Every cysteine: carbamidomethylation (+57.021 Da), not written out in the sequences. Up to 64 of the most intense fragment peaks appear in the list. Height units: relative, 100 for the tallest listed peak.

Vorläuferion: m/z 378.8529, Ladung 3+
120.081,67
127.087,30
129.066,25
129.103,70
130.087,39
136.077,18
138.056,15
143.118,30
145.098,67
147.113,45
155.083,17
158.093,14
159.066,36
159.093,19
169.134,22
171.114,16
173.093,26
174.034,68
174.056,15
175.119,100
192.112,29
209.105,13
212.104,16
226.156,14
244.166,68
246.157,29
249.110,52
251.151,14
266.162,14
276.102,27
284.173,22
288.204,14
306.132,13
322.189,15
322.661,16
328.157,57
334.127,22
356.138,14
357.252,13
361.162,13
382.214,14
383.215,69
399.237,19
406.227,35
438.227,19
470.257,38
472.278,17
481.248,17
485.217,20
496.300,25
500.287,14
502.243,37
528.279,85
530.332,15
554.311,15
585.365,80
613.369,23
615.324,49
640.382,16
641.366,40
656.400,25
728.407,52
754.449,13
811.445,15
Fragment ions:
mz,ion
129.103,y1-H2O
728.407,y5
615.324,y4
147.113,y1
130.087,y1-NH3
502.243,y3
276.102,b3
284.173,y2
485.217,y3-NH3
159.093,immonium W
212.104,b3-CH4SO
266.162,y2-H2O
Leading candidate: M[Oxidation]GAMLLW[Dioxidation]HK [tentative]; alternatively MGAM[Oxidation]LLW[Dioxidation]HK [tentative]
Localization is not certain.
Organism: Chlamydomonas reinhardtii

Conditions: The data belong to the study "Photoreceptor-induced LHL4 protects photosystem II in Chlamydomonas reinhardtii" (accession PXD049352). This sample is of Chlamydomonas reinhardtii origin. Protease for the digest: trypsin. The measurements were made on Orbitrap Exploris 480.